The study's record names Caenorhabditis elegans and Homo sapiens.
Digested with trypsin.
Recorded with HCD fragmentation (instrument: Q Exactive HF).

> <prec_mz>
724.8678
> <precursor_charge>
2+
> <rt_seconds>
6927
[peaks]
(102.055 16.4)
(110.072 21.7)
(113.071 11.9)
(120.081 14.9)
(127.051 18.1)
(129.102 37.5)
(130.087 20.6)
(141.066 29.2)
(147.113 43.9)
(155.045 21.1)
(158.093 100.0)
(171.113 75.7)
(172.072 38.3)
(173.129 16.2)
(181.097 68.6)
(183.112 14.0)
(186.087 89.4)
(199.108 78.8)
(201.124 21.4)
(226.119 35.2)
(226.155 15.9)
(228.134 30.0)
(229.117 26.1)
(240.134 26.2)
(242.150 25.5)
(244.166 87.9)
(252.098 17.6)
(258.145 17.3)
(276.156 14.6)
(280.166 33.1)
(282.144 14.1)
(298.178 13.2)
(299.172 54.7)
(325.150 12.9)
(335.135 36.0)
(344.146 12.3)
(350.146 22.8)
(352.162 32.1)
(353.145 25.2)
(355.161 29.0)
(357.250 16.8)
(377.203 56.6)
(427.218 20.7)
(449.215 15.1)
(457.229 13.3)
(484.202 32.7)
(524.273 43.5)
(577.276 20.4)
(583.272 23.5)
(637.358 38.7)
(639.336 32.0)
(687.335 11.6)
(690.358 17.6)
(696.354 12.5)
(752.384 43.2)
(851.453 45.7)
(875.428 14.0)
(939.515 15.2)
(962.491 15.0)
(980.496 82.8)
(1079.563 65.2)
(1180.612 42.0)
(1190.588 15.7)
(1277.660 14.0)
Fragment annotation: 147.113 y(1) +K | 276.156 y(2) +E | 377.203 y(3) +T | 524.273 y(4) +F | 637.358 y(5) +L | 752.384 y(6) +D | 851.453 y(7) +V | 980.496 y(8) +E | 1079.563 y(9) +V | 1180.612 y(10) +T | 1277.660 y(11) +P | 639.336 y(11)++ | 696.354 y(12)++ +N | 172.072 b(2) +GN | 129.102 y(1)-H2O | 130.087 y(1)-NH3 | 258.145 y(2)-H2O | 962.491 y(8)-H2O | 155.045 b(2)-NH3 | 252.098 b(3)-NH3 | 352.162 b(4)-H2O | 353.145 b(4)-NH3 | 280.166 internal PTV-H2O | 298.178 internal PTV | 344.146 internal EVD | 427.218 internal PTVE | 457.229 internal EVDL | 102.055 E immonium | 120.081 F immonium
What it could be:
1. GNPTVEVDLFTEK 99%
PTMs: none; Elemental formula: C64H101N15O23; Theoretical neutral mass: 1447.7195 Da; Share of listed intensity explained: 44%; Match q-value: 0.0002; From protein: Enolase (enol-1, Q27527); Protein positions: 16-28; Protein's organism: Caenorhabditis elegans